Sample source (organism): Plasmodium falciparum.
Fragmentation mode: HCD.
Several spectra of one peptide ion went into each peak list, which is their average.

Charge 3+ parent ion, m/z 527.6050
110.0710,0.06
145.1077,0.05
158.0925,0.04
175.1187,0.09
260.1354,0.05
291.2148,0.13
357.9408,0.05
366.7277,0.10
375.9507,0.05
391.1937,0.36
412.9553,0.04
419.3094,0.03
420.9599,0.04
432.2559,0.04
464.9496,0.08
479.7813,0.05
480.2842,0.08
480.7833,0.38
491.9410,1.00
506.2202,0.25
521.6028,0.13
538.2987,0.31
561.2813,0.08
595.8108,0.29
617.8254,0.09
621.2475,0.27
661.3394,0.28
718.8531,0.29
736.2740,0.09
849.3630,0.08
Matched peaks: 175.12 is y(1)+ +R, 391.19 is y(3)+ +SE, 506.22 is y(4)+ +D, 621.25 is y(5)+ +D, 736.27 is y(6)+ +D, 849.36 is y(7)+ +L, 561.28 is y(8)++ +K(+144.10), 617.83 is y(9)++ +I, 661.34 is y(10)++ +S, 260.14 is b(1)+ +(+144.10)-D, 366.73 is b(4)++ +SIK(+144.10), 480.78 is b(6)++ +LD, 538.30 is b(7)++ +D, 595.81 is b(8)++ +D, 158.09 is y(1)-NH3+, 432.26 is a(3)+, 521.60 is precursor-H2O+++, 145.11 is whole tag
Leading candidate: (+144.10)-DSIK(+144.10)LDDDSER
Posterior probability: 0.99
Elemental formula: C59[13C]6H109N17[15N]2O26; Calculated mass: 1579.7933 Da; Explained intensity: 61%; Backbone bonds with an ion: 9 of 10; Residues the ladder does not order: S9-E10